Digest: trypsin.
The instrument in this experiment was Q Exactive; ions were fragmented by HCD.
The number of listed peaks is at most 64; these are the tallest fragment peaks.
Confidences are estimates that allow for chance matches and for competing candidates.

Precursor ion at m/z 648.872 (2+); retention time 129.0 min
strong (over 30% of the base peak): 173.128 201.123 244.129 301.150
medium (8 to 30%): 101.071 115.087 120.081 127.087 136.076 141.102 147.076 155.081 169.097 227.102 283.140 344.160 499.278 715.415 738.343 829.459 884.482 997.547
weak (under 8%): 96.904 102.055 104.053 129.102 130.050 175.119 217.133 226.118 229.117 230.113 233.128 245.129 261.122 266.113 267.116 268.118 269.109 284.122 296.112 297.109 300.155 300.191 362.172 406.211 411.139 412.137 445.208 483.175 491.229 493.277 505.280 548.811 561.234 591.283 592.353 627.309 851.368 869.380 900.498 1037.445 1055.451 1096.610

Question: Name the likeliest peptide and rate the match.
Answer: TVVPANPLVQMK (confidence 0.99)

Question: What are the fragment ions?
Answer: 101.07 is Imm-Q; 104.05 is Imm-M; 129.10 is y1-H2O; 173.13 is a2; 201.12 is b2; 283.14 is internal PAN; 300.19 is b3; 406.21 is y3; 493.28 is internal PANPL; 499.28 is y9²⁺; 505.28 is y4; 548.81 is y10²⁺; 715.42 is y6; 829.46 is y7; 900.50 is y8; 997.55 is y9; 1096.61 is y10

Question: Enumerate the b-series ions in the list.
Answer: b2 and b3.

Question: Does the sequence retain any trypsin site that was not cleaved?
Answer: No site was missed.

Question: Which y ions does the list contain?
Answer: y3, y4, y6, y7, y8, y9 and y10.

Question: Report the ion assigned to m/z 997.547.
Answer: m/z 997.547 is due to y9, that is, the last 9 residues (PANPLVQMK), charge 1+.